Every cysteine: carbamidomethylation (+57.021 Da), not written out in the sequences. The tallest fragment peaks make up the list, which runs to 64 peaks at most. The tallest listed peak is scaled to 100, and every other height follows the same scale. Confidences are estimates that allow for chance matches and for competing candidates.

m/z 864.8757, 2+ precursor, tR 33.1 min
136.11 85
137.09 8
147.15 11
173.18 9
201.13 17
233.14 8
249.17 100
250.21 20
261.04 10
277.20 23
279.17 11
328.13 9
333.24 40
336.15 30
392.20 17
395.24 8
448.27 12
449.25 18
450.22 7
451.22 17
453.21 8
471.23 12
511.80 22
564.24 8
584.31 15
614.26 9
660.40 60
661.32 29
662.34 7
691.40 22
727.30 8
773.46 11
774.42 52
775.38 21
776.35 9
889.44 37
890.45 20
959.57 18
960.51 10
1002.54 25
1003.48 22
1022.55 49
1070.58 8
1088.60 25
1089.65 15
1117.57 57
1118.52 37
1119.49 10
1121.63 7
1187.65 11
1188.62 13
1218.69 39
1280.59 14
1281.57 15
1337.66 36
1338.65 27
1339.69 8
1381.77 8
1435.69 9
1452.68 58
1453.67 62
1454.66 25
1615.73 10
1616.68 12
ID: IYDGYDLDNPDDWK - 0.99
Molecular formula: C78H105N17O28 | Calculated mass: 1727.7315 Da | Precursor error: +3.1 ppm | Share of listed intensity explained: 64% | Observed mass: 1727.737 Da | Residues the ladder does not order: P10-D11
Fragment ions: imm(Y) at 136.11, y1+ at 147.15, a2+ at 249.17, b2+ at 277.20, y2+ at 333.24, b3+ at 392.20, y3+ at 448.27, b4+ at 449.25, b4+ isotope at 450.22, a5+ at 584.31, y5+ at 660.40, y5+ isotope at 661.32, b6+ at 727.30, y6+ at 774.42, y6+ isotope at 775.38, y7+ at 889.44, y7+ isotope at 890.45, y8+ at 1002.54, y9+ at 1117.57, y9+ isotope at 1118.52, y10+ at 1280.59, b11+ at 1281.57, y11+ at 1337.66, y11+ isotope at 1338.65, y12-NH3+ at 1435.69, y12+ at 1452.68, y12+ isotope at 1453.67, y13+ at 1615.73, y13+ isotope at 1616.68

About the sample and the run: The sample is from Nitrosopumilus maritimus SCM1. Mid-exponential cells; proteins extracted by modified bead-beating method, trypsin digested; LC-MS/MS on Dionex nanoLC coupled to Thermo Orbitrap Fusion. Sample details: strain: SCM1; material: whole cells; medium: trace metal clean medium with 1 mM ammonia. Digestion: trypsin. Spectra from Orbitrap Fusion. Expect fragment mass errors of up to 0.5 m/z.